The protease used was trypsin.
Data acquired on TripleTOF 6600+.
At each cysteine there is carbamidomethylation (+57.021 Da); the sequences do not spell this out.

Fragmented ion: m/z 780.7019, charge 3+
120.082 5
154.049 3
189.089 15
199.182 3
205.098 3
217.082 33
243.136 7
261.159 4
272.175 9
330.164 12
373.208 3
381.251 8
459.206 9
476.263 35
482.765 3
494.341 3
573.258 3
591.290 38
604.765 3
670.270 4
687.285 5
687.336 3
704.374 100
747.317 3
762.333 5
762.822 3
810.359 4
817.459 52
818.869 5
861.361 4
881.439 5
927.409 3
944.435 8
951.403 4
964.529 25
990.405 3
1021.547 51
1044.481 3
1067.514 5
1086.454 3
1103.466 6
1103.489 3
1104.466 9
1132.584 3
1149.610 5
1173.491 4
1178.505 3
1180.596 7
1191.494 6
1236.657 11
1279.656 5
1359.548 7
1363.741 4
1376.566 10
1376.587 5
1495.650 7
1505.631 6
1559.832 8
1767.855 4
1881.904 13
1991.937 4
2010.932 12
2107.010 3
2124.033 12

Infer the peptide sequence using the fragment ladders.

Neutral mass 2339.084 Da (precursor m/z 780.7019, 3+).

The y ions, taken from the C-terminus, build up from water plus a proton (19.018):
y2 272.175: +253.157 = a gap (could be P + R, in either order)
y4 476.263: +204.088 = a gap (could be F + G, in either order)
y5 591.290: +115.027 = D
y6 704.374: +113.084 = L/I
y7 817.459: +113.085 = L/I
y8 964.529: +147.070 = F
y9 1021.547: +57.018 = G
y10 1149.610: +128.063 = Q
y11 1236.657: +87.047 = S
y? 1767.855: +531.198 = an unassigned stretch
y? 1881.904: +114.049 = N
y? 2010.932: +129.028 = E
y? 2124.033: +113.101 = L/I
From the last y ion up to MH+: 216.06 = a gap (could be D + T, or E + S, in either order)

Beginning at a proton (1.007), read the b ions from the N-terminus:
b2 217.082: +216.075 = a gap (could be D + T, or E + S, in either order)
b3 330.164: +113.082 = L/I
b4 459.206: +129.042 = E
b5 573.258: +114.052 = N
b6 687.285: +114.027 = N
b8 944.435: +257.150 = a gap (could be E + K, or R + T, in either order)
b9 1104.466: +160.031 = C(+57.02)
b10 1191.494: +87.028 = S
b12 1376.566: +185.072 = a gap (could be A + N, or G + Q, in either order)

So far the sequence reads {216.075}LENN{257.150}CSQGFLLD{204.088}{253.157}, with masses in place of the unread parts. I and L are not distinguished.

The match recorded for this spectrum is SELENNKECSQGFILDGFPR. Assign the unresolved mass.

216.075 = SE (calculated 216.075)
257.150 = KE (calculated 257.138)
204.088 = GF (calculated 204.090)
253.157 = PR (calculated 253.154)
Total: 2339.085 Da calculated, 2339.084 Da from the precursor.

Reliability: very strong, 99%
Fragment assignments: Imm-F = 120.08; a2 = 189.09; GF internal = 205.10; b2 = 217.08; EL internal = 243.14; FI internal = 261.16; y2 = 272.18; b3 = 330.16; b4 = 459.21; y4 = 476.26; y8++ = 482.77; b5 = 573.26; y5 = 591.29; b6-NH3 = 670.27; b6 = 687.29; y6-NH3 = 687.34; y6 = 704.37; b13++ = 762.33; b14-NH3++ = 810.36; y7 = 817.46; b14++ = 818.87; b8-NH3 = 927.41; b8 = 944.44; y8 = 964.53; y9 = 1021.55; b9-H2O = 1086.45; b9 = 1104.47; y10-NH3 = 1132.58; y10 = 1149.61; b10-H2O = 1173.49; b10 = 1191.49; y11 = 1236.66; b12-NH3 = 1359.55; b12 = 1376.57; b13-H2O = 1505.63; y15 = 1767.86; y16 = 1881.90; y17 = 2010.93; y18-NH3 = 2107.01; y18 = 2124.03